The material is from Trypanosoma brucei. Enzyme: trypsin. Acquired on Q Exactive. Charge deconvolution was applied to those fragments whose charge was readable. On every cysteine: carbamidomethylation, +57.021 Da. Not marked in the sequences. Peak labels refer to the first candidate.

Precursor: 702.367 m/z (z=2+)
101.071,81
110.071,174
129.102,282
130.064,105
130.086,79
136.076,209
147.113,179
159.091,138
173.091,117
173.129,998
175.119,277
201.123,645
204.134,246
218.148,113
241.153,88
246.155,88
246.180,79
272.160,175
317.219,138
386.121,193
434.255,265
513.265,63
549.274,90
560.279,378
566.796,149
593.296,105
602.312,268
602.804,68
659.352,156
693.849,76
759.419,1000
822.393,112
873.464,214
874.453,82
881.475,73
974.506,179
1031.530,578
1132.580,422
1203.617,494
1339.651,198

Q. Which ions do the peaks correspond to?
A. y1 +R (175.119) | y3 +MK (434.255) | y6 +PID (759.419) | y7 +N (873.464) | y8 +T (974.506) | y9 +G (1031.530) | y10 +T (1132.580) | y10^2 (566.796) | y11 +A (1203.617) | y11^2 (602.312) | b2 +SI (201.123) | b3 +A (272.160) | b6-18 (513.265) | a2 (173.129) | int AT (173.091)

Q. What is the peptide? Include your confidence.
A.
- SIATGTNPIDMKR (confidence 0.99)

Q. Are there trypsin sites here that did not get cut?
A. 1 left uncut: after K12.